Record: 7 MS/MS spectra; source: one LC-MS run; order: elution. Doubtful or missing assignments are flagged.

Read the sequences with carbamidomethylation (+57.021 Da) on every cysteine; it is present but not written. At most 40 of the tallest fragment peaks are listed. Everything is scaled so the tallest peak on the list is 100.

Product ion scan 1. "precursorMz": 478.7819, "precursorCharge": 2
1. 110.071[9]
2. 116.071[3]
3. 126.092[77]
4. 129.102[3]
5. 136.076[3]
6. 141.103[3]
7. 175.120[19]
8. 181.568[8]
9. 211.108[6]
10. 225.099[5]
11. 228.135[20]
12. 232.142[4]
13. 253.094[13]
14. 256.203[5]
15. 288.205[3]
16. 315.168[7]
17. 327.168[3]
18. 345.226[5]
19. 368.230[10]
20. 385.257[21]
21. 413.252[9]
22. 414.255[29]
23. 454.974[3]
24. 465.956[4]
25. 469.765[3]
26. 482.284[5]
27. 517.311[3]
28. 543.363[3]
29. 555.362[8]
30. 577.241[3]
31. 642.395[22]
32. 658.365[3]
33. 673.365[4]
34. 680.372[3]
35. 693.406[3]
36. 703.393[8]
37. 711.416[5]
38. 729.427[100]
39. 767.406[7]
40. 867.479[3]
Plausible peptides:
#1 GK(+42.01)SSK(+42.01)PLR - 90%
Assignments:
175.120: y1
288.205: y2
385.257: y3
555.362: y4
642.395: y5
729.427: y6
228.135: b2
315.168: b3
368.230: y3-NH3
711.416: y6-H2O
211.108: b2-NH3
126.092: K(ac)-NH3 immonium

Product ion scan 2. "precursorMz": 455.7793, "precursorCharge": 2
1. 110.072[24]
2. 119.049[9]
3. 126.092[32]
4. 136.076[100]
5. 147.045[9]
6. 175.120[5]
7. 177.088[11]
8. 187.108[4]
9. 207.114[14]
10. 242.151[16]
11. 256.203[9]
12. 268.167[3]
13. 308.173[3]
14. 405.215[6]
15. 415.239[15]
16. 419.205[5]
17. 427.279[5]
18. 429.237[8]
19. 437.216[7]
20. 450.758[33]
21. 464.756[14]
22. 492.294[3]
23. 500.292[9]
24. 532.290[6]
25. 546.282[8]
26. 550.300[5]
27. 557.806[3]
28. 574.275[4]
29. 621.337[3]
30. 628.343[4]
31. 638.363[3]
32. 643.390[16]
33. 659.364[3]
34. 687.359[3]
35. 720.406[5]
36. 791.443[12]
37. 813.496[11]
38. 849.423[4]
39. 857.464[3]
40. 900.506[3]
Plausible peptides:
#1 PK(+42.01)GLIANR - 50%
#2 something unlisted - 50%
Assignments:
175.120: y1
643.390: y6
813.496: y7
268.167: b2
126.092: K(ac)-NH3 immonium

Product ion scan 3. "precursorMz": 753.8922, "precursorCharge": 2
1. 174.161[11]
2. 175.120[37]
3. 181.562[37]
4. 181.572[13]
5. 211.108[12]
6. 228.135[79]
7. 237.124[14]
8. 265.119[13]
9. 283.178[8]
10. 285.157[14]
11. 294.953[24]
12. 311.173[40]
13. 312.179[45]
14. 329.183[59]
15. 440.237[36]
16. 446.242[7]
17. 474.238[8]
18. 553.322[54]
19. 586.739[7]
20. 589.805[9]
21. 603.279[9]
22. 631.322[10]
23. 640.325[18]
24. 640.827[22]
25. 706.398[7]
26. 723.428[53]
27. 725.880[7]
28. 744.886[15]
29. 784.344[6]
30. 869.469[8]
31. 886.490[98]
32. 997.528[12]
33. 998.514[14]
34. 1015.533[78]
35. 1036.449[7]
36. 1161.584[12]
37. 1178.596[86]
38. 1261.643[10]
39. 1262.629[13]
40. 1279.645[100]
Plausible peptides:
#1 GK(+42.01)TYEYK(+42.01)LQHR - 85%
#2 (+42.01)-GKTYEYK(+42.01)LQHR - 5%
Assignments (top candidate):
175.120: y1
312.179: y2
440.237: y3
553.322: y4
723.428: y5
886.490: y6
1015.533: y7
1178.596: y8
589.805: y8²⁺
1279.645: y9
640.325: y9²⁺
228.135: b2
329.183: b3
706.398: y5-NH3
869.469: y6-NH3
997.528: y7-H2O
998.514: y7-NH3
1261.643: y9-H2O
1262.629: y9-NH3
631.322: y9-H2O²⁺
211.108: b2-NH3
311.173: b3-H2O
474.238: b4-H2O
603.279: b5-H2O
744.886: precursor-H2O²⁺
237.124: internal TY-CO
265.119: internal TY
640.827: y9²⁺+i

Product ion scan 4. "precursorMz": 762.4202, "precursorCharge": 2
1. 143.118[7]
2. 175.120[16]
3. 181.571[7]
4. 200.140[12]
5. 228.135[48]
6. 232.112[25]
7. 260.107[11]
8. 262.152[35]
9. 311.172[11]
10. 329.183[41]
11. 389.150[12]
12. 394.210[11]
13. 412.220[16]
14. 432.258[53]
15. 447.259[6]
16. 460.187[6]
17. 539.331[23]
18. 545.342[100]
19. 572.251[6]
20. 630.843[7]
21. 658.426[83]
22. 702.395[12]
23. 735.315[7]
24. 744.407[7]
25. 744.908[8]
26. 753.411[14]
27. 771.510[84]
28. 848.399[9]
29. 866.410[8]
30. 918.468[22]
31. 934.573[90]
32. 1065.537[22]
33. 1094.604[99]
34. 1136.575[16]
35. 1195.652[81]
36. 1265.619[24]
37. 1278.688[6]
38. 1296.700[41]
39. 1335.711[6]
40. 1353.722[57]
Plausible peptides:
#1 K(+42.01)GTTCYLILK(+42.01)SR - 90%
Assignments:
175.120: y1
262.152: y2
432.258: y3
545.342: y4
658.426: y5
771.510: y6
934.573: y7
1094.604: y8
1195.652: y9
1296.700: y10
1353.722: y11
228.135: b2
329.183: b3
866.410: b7
1278.688: y10-H2O
1335.711: y11-H2O
311.172: b3-H2O
412.220: b4-H2O
572.251: b5-H2O
735.315: b6-H2O
848.399: b7-H2O
143.118: a1
200.140: a2
753.411: precursor-H2O²⁺

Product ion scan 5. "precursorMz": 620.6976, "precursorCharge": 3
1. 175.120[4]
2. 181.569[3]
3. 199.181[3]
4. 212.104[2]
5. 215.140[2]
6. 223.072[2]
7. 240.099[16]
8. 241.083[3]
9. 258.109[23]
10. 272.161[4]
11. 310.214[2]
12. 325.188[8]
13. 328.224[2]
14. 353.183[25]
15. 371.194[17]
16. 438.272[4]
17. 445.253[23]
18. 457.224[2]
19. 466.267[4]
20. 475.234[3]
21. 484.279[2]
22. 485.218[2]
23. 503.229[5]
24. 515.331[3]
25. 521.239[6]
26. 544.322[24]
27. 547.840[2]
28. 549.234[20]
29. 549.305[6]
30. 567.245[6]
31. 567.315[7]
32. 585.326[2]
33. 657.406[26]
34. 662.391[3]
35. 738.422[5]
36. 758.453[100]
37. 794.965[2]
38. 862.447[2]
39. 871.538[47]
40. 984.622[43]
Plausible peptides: unassigned

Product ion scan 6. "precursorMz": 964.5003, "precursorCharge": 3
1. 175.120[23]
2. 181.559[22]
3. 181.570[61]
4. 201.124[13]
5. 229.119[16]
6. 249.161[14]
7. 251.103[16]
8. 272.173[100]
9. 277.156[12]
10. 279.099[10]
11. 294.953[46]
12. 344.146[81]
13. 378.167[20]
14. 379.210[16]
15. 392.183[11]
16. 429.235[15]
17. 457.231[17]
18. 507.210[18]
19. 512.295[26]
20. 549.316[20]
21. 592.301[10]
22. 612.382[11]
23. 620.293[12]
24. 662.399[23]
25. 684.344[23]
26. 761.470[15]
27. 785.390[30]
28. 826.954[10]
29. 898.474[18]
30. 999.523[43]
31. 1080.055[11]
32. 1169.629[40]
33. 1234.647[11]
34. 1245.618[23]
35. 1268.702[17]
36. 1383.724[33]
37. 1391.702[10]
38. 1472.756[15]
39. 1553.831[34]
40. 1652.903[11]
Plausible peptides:
#1 LDDLYIETFEVK(+42.01)DVK(+42.01)TLTGDHLSR - 90%
Assignments:
175.120: y1
512.295: y4
684.344: y6
785.390: y7
898.474: y8
999.523: y9
1169.629: y10
1268.702: y11
1383.724: y12
1553.831: y13
1652.903: y14
826.954: y14²⁺
1080.055: y18²⁺
229.119: b2
344.146: b3
457.231: b4
620.293: b5
201.124: a2
429.235: a4
592.301: a5
249.161: internal LY-CO
277.156: internal LY
378.167: internal ETF
392.183: internal DLY
507.210: internal DDLY

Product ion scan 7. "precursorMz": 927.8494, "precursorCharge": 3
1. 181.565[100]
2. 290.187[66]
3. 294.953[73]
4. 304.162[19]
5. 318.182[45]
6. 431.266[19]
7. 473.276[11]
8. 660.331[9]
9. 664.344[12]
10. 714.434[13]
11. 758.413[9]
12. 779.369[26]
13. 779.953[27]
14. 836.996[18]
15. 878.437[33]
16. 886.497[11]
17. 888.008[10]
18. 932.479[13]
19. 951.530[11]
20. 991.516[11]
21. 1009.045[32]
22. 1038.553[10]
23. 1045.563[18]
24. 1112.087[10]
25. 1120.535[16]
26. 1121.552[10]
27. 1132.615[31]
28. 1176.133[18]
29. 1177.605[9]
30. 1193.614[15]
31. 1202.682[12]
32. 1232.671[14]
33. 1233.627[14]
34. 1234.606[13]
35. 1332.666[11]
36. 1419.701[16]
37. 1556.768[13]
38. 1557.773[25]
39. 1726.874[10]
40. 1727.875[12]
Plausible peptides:
#1 K(+42.01)FLSPLLTLK(+42.01)HSVLTTNANLSDER - 40%
#2 something unlisted - 60%
Assignments:
304.162: y2
1120.535: y10
1332.666: y12
1419.701: y13
1556.768: y14
1726.874: y15
1132.615: y20²⁺
1176.133: y21²⁺
1232.671: y22²⁺
318.182: b2
431.266: b3
290.187: a2
1727.875: y15+i

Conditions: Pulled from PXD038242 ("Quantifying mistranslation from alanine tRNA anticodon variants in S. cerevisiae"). Organism of origin: Saccharomyces cerevisiae. Sample details: material: cells; medium: medium lacking leucine and uracil. The proteins underwent trypsin digestion. Setup: Orbitrap Eclipse, HCD.